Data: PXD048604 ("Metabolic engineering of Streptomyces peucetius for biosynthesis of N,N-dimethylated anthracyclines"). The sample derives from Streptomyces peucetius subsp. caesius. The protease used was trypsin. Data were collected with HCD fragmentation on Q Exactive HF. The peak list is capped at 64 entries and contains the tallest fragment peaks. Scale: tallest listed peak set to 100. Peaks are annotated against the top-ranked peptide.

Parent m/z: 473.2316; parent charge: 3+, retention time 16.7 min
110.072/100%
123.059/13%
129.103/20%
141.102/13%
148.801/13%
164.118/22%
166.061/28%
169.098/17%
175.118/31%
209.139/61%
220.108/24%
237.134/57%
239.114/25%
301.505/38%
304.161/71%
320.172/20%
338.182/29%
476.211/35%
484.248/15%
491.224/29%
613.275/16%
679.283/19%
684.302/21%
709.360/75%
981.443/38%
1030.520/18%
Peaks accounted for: 175.118 = y1 +R, 304.161 = y2 +E, 476.211 = y4 +GD, 613.275 = y5 +H, 684.302 = y6 +A, 981.443 = y9 +PAE, 491.224 = y9^2+, 338.182 = b3 +VTH, 320.172 = b3-H2O, 141.102 = int. PA-CO, 169.098 = int. PA, 209.139 = int. HV-CO, 237.134 = int. HV, 239.114 = int. TH, 110.072 = H immonium
Match: VTHVPAEAHGDER (prob. 0.95)
Molecular formula: C59H92N20O21; Calculated mass: 1416.6746 Da; Precursor mass error: -1.1 ppm; Intensity explained: 66%; Bonds covered: 7 of 12; Order taken from the database: V1-H3, P5-E7, G10-D11